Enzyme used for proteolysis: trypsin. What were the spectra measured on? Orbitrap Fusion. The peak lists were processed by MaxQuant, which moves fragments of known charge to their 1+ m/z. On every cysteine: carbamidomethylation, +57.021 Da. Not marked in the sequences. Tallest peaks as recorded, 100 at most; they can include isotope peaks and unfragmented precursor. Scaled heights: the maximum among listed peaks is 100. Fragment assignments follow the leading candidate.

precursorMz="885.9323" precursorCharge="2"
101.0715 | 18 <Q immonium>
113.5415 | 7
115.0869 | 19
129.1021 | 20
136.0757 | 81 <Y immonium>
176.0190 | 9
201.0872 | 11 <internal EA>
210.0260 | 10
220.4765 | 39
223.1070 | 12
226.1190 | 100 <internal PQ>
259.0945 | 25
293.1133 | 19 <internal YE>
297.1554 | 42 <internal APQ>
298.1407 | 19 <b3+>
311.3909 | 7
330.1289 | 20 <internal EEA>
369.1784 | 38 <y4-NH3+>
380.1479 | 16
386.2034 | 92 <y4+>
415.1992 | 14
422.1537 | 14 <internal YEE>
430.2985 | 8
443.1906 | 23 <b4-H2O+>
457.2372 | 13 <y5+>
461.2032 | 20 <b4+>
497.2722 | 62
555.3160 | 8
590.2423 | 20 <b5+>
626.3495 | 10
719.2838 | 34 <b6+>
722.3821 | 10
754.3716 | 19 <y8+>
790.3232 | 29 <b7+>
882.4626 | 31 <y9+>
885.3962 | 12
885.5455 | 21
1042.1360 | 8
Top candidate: (pyro)-QVSYEEAVKPAEAPQAA
Assignment confidence: very high
Runners-up: nothing close
Mods: cyclisation to pyroglutamate on the N-terminus
Precursor error: +1.6 ppm
Intensity explained: 67%
Backbone bonds with an ion: 9 of 16
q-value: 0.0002
Measured neutral mass: 1769.850 Da